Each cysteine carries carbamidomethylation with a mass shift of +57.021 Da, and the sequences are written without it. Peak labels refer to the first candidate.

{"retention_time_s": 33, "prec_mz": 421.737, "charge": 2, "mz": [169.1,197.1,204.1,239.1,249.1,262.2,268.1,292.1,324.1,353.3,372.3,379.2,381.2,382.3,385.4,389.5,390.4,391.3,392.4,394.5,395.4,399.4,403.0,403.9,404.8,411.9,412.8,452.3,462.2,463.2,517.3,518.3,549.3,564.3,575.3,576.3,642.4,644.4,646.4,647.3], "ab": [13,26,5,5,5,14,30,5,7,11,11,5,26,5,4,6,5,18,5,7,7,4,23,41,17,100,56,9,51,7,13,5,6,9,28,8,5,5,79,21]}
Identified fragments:
* 262.2 = y2 +SR
* 391.3 = y3 +E
* 462.2 = y4 +A
* 575.3 = y5 +L
* 646.4 = y6 +A
* 197.1 = b2 +(+26)-VA
* 268.1 = b3 +A
* 381.2 = b4 +L
* 452.3 = b5 +A
* 169.1 = a2
* 353.3 = a4
* 382.3 = b4 iso1
* 392.4 = y3 iso1
* 463.2 = y4 iso1
* 576.3 = y5 iso1
* 647.3 = y6 iso1
Plausible peptides:
1. (+26)-VAALAESR [75%]
Observed mass: 841.459 Da

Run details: enzyme=trypsin. Measured on LTQ Orbitrap Velos. Low-resolution MS/MS; allow 0.5 m/z on fragment masses.